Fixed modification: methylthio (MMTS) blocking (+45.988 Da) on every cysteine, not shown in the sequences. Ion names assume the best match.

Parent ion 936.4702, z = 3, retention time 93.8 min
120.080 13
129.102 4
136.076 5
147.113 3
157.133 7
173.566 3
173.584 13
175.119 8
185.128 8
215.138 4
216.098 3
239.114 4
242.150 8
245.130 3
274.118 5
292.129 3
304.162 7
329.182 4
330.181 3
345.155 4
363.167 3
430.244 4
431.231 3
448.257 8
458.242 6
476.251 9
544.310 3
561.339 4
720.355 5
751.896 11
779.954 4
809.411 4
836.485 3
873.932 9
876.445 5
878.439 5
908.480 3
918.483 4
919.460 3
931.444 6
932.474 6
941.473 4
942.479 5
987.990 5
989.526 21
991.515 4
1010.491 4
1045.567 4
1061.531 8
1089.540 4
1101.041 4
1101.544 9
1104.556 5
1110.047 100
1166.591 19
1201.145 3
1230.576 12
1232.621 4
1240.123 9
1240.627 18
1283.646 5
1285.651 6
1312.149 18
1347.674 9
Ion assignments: 175.119 = y1; 304.162 = y2; 720.355 = y6; 876.445 = y8; 989.526 = y9; 1104.556 = y10; 751.896 = y13^2+; 809.411 = y14^2+; 873.932 = y15^2+; 931.444 = y16^2+; 987.990 = y17^2+; 1110.047 = y19^2+; 1166.591 = y20^2+; 1240.123 = y21^2+; 1283.646 = y22^2+; 1312.149 = y23^2+; 1347.674 = y24^2+; 185.128 = b2; 242.150 = b3; 329.182 = b4; 476.251 = b5; 1101.041 = y19-18^2+; 1101.544 = y19-17^2+; 458.242 = b5-18; 157.133 = a2; 448.257 = a5; 216.098 = internal AGS; 245.130 = internal PF; 274.118 = internal GSF-18; 292.129 = internal GSF; 363.167 = internal AGSF; 120.080 = imm. F; 1240.627 = y21^2+ M+1
Candidate sequences:
1. IAGSFLPFLDEDRLEDLGVSSLEER (0.99)
Intensity explained: 71%; Cleavages seen: 17 of 24; Protein: Deoxynucleoside triphosphate triphosphohydrolase SAMHD1 (Samhd1, Q60710); Residues: 105-129; Protein's organism: Mus musculus; Precursor neutral mass: 2806.389 Da; Residues the ladder does not order: P7-F8, R13-E15, G18-V19, S20-E23

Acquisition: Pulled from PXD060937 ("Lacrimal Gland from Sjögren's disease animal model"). Source organism: Mus musculus. Sample details: material: lacrimal gland; strain: BALB/c; health: healthy control; time: 38 weeks of age; extract: urea lysate, S-Trap tryptic digest. The peptides come from proteins digested with trypsin. The instrument was Orbitrap Fusion ETD, and the fragmentation method was HCD.